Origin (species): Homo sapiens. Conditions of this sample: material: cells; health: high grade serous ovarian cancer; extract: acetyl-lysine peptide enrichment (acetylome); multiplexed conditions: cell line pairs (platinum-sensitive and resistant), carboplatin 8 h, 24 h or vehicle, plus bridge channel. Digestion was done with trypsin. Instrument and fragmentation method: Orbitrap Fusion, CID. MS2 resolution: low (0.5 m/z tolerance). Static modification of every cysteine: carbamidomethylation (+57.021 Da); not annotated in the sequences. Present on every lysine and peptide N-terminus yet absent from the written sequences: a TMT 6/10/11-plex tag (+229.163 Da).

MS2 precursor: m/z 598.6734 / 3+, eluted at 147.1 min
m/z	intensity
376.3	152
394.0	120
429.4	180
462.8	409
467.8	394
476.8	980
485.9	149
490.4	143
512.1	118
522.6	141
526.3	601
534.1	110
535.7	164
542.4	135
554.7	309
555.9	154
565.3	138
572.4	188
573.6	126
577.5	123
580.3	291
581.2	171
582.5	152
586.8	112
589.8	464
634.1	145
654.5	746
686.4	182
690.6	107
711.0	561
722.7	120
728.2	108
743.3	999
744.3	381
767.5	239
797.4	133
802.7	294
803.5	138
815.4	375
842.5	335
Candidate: GFFFSHVGWLLVR
Chance of being right: 99%
Alternatives: -
Modifications: only the fixed ones
Elemental formula: C87[13C]4H129N20[15N]O17
Calculated monoisotopic mass: 1792.9980 Da
Intensity explained: 44%
Species: Homo sapiens
Identified fragments: b6-H2O++ at 467.8, b6++ at 476.8, y8++ at 490.4, b7++ at 526.3, b8++ at 554.7, y5 at 686.4, y6 at 743.3, y6 isotope at 744.3, b5-H2O at 797.4, b5 at 815.4, y7 at 842.5